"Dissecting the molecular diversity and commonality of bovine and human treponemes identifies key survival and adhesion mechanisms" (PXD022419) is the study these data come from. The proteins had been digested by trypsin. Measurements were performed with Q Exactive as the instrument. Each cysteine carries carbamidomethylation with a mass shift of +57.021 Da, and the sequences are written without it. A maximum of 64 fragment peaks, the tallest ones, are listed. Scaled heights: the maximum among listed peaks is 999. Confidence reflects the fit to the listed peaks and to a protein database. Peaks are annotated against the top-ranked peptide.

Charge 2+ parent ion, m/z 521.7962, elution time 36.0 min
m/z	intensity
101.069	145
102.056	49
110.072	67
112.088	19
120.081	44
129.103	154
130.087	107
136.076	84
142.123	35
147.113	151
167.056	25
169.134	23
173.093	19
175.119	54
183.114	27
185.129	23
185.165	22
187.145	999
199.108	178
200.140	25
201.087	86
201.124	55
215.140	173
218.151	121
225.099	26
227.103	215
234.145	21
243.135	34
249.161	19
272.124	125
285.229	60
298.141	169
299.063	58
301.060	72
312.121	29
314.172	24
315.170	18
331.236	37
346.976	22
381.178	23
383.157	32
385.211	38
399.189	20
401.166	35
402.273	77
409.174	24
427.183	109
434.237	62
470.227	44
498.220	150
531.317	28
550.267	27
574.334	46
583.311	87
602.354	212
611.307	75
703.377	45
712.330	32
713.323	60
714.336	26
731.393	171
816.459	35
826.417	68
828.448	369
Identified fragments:
y(1)	147.113
y(2)	218.151
y(3)	331.236
y(4)	402.273
y(5)	531.317
y(6)	602.354
y(7)	731.393
y(8)	828.448
b(2)	215.140
y(1)-H2O	129.103
y(1)-NH3	130.087
y(2)-H2O	200.140
y(2)-NH3	201.124
a(2)	187.145
EA-CO internal	173.093
AL internal	185.129
PE-CO internal	199.108
EA internal	201.087
PE internal	227.103
AEA internal	272.124
PEA internal	298.141
EAL internal	314.172
AEAL internal	385.211
EAEA internal	401.166
PEAE internal	427.183
PEAEA internal	498.220
PEAEAL internal	611.307
E immonium	102.056
Likeliest peptide: TLPEAEALAK
Estimated confidence: 99%
Modified residues: none; Molecular formula: C46H79N11O16; Explained intensity: 72%